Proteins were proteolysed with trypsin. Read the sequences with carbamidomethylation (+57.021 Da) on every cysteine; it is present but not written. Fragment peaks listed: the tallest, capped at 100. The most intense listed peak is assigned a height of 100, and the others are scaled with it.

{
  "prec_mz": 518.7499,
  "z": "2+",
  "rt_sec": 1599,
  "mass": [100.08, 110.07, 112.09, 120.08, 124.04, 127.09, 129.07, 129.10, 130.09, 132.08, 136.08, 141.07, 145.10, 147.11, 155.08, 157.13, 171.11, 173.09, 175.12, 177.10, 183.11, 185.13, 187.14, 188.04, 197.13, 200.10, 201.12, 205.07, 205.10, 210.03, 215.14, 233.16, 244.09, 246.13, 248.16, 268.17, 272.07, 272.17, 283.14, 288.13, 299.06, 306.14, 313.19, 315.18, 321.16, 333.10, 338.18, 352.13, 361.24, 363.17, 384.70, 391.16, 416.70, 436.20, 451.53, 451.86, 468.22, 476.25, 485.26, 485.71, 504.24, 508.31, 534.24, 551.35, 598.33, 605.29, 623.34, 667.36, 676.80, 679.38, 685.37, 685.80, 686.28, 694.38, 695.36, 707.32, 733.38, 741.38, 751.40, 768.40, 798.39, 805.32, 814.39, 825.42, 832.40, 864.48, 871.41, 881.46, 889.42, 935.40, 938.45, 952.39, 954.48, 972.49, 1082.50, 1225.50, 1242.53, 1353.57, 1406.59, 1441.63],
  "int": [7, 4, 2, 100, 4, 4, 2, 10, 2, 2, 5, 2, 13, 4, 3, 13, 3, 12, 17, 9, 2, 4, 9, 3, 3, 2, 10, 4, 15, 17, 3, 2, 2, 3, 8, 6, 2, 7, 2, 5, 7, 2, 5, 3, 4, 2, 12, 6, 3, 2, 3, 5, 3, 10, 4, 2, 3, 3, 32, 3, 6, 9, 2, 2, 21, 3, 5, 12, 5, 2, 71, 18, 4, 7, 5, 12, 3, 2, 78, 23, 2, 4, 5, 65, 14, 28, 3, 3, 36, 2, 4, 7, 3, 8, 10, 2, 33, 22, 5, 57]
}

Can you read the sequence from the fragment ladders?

Since the precursor at m/z 518.7499 has charge 2+, its neutral mass is 1035.485 Da.

From the C-terminus, the y series, with water plus one proton (19.018) as its origin:
y1 175.12: +156.10 = R
y2 338.18: +163.06 = Y
y3 485.26: +147.08 = F
y4 598.33: +113.07 = L/I
y5 685.37: +87.04 = S
y6 832.40: +147.03 = M(+15.99)
y7 889.42: +57.02 = G
Step from the last y ion to MH+: 147.07 = F

The b ions, taken from the N-terminus, build up from a proton (1.007):
b2 205.10: +204.09 = possibly F + G (order not shown)
b3 352.13: +147.03 = M(+15.99)

The peptide matched here is FGM(ox)SLFYR; its mass is calculated as 1035.485 Da. The steps do not tell L from I, so the letters chosen there are not shown by the ladders.

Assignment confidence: confident, 99%
What each peak is: 120.08 [F immonium], 685.37 [y5], 825.42 [y7-CH4SO], 889.42 [y7], 485.26 [y3], 768.40 [y6-CH4SO], 598.33 [y4], 175.12 [y1], 205.10 [b2], 832.40 [y6], 338.18 [y2], 667.36 [y5-H2O], 177.10 [a2], 352.13 [b3], 814.39 [y6-H2O], 136.08 [Y immonium], 288.13 [b3-CH4SO], 321.16 [y2-NH3], 384.70 [y6-CH4SO 2+], 871.41 [y7-H2O], 468.22 [y3-NH3], 416.70 [y6 2+], 534.24 [b5-H2O], 112.09 [R-NH3 immonium]